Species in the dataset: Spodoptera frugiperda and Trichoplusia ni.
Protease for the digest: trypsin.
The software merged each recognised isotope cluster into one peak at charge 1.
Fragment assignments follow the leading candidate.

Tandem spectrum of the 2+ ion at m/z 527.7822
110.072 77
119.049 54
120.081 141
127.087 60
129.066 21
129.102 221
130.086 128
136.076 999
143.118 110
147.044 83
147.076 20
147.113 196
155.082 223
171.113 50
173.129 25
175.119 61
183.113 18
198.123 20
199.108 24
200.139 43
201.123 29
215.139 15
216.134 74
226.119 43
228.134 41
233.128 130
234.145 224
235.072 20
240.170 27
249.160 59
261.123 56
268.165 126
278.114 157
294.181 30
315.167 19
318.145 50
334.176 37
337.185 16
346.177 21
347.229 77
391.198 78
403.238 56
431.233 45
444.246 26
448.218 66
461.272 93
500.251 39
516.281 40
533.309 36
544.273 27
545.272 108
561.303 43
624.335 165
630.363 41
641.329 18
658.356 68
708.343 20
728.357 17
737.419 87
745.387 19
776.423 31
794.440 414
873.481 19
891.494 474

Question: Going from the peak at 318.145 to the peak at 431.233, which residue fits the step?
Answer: With a residue mass of 113.084, leucine or isoleucine (L/I) matches the gap of 113.088.

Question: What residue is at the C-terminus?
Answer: Residue: lysine (K).

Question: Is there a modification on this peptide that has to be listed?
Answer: Negative.

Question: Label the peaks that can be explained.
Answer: y1 at 147.11, y2 at 234.15, y3 at 347.23, y4 at 461.27, y5 at 624.34, y6 at 737.42, y7 at 794.44, y8 at 891.49, b2 at 261.12, b3 at 318.15, b4 at 431.23, y1-H2O at 129.10, y1-NH3 at 130.09, y2-H2O at 216.13, y4-NH3 at 444.25, y7-H2O at 776.42, y8-H2O at 873.48, a2 at 233.13, PG-CO internal at 127.09, GL-CO internal at 143.12, PG internal at 155.08, GL internal at 171.11, IS-CO internal at 173.13, IS-H2O internal at 183.11, NI-CO internal at 200.14, IS internal at 201.12, NI internal at 228.13, PGL internal at 268.17, YN internal at 278.11, NIS internal at 315.17, GLY internal at 334.18, LYN internal at 391.20, GLYN internal at 448.22, PGLYN internal at 545.27, PGLYNI internal at 658.36, immonium Y at 136.08

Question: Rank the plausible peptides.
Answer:
1) YPGLYNISK (confidence 99%)

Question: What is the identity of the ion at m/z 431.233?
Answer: m/z 431.233 is due to b4, that is, the first 4 residues (YPGL), charge 1+.

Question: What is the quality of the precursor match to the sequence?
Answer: The calculated m/z equals 527.7820; accordingly, the error equals +0.3 ppm.